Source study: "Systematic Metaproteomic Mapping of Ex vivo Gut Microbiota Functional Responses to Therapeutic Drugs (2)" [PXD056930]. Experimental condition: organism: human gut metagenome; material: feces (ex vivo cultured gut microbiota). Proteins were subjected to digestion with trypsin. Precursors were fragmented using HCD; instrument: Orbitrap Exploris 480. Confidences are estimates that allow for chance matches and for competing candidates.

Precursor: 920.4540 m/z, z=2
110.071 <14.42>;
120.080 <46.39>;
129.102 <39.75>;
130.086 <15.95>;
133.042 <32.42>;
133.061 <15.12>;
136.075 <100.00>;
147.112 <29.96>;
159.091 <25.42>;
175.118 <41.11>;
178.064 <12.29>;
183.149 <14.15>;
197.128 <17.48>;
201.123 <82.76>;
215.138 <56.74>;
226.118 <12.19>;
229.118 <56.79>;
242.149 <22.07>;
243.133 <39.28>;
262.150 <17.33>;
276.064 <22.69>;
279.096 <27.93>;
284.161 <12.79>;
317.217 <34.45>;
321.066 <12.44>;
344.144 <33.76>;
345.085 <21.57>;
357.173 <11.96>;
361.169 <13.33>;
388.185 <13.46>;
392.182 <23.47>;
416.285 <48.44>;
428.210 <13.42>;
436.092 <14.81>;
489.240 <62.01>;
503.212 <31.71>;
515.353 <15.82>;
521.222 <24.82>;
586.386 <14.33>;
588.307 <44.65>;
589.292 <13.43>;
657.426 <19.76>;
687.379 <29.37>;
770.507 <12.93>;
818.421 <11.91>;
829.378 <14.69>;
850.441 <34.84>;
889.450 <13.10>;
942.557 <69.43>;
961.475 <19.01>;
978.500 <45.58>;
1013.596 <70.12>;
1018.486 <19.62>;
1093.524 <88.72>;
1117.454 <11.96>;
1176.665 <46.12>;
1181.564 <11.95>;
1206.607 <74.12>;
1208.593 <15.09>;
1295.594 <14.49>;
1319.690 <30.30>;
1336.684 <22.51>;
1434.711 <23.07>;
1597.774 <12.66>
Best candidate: ELYDLLDQYVVGQER [0.90]
Calculated monoisotopic mass: 1838.9050 Da
Backbone bonds with an ion: 11 of 14
Residues whose order the peaks leave open: E1-L2, G12-E14
Fragment matches: 136.075 = imm Y, 1093.524 = y9, 1206.607 = y10, 489.240 = y4, 215.138 = a2, 978.500 = y8, 588.307 = y5, 175.118 = y1, 243.133 = b2, 850.441 = y7, 503.212 = b4-H2O, 1319.690 = y11, 687.379 = y6, 279.096 = internal-YD, 521.222 = b4, 392.182 = internal-LYD, 1434.711 = y12, 961.475 = y8-NH3, 388.185 = b3-H2O, 1597.774 = y13, 357.173 = internal-LDQ
Probable second peptide in the scan: DIDC[Carbamidomethyl]C[Carbamidomethyl]YAGDIAAVVGLK (2+), giving 147.112 = y1, 229.118 = b2, 317.217 = y3, 344.144 = b3, 416.285 = y4, 515.353 = y5, 586.386 = y6, 657.426 = y7, 770.507 = y8, 942.557 = y10, 1013.596 = y11, 1176.665 = y12, 1336.684 = y13